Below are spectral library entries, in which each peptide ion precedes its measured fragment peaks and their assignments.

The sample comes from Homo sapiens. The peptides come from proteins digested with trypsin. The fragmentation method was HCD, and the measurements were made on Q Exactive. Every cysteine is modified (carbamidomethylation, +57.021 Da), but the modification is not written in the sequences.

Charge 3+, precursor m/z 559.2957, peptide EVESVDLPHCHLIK
1132.604	11 <y9>
1017.572	6 <y8>
906.480	9
904.496	66 <y7>
857.506	9
843.435	15
807.452	13
759.438	14
758.424	29
741.420	11
728.403	94
724.384	14 <y12(2+)>
715.873	7 <y12-17(2+)>
715.385	13 <y12-18(2+)>
670.375	15 <y5>
659.857	19 <y11(2+)>
645.310	13
631.353	11
630.389	11
616.342	8 <y10(2+)>
566.808	28 <y9(2+)>
550.306	10
549.786	8
544.290	22
532.218	6 <internal PHCH>
517.303	12
509.293	21 <y8(2+)>
452.751	53 <y7(2+)>
431.183	7 <internal ESVD>
413.172	15
404.219	22 <y6(2+)>
389.133	12
371.121	13
364.705	25
340.157	6 <b3-18>
302.138	24 <internal SVD>
298.144	9
284.132	8
274.107	10
261.158	8
260.201	12 <y2>
256.096	9
242.114	12
231.117	13
229.124	14 <b2>
217.084	11
212.066	8
211.111	25 <b2-18>
210.089	6
201.126	78 <a2>
199.075	14
189.089	7
187.110	7
186.125	9
183.115	100
175.121	9
173.131	9
173.058	11
171.079	9
159.115	14
147.115	30 <y1>
143.120	7
130.088	16 <y1-17>
129.103	44 <y1-18>
Confidence: 99%